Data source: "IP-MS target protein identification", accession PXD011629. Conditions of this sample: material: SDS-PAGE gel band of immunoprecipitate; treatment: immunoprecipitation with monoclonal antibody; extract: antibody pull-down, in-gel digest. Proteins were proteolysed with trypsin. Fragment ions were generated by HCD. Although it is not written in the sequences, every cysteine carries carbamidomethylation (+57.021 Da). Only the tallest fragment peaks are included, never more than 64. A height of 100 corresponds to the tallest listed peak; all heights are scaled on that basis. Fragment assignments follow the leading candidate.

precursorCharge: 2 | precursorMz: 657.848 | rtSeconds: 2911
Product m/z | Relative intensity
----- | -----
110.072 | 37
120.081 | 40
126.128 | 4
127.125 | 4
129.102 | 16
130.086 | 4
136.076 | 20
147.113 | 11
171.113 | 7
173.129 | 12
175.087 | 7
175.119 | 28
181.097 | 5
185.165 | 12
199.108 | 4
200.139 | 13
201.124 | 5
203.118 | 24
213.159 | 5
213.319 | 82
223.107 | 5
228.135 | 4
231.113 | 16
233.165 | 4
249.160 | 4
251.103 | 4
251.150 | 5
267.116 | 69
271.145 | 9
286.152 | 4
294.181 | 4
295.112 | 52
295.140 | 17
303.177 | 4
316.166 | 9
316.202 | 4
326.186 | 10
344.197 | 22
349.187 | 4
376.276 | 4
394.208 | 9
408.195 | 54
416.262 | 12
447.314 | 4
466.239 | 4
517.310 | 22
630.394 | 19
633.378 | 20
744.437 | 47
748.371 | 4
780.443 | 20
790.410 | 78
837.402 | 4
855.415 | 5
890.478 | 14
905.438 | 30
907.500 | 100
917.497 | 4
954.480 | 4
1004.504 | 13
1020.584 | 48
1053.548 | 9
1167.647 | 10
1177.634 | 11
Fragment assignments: {"Imm-F": 120.081, "Imm-Y": 136.076, "y1": 175.119, "NI-CO internal": 200.139, "NI internal": 228.135, "b2-CH4SO": 231.113, "a2": 267.116, "y2-NH3": 286.152, "b2": 295.112, "y2": 303.177, "b3-CH4SO": 344.197, "b3": 408.195, "y3": 416.262, "y4": 517.310, "y5": 630.394, "y6": 744.437, "y7-NH3": 890.478, "y7": 907.500, "y8": 1020.584, "y9": 1167.647}
Sequences that fit:
- M(+15.99)FLYNITLQR (prob. 50%)
- M(+15.99)FLYNLTLQR (prob. 50%)
The sequence fits with Ile and with Leu.
Observed mass: 1313.681 Da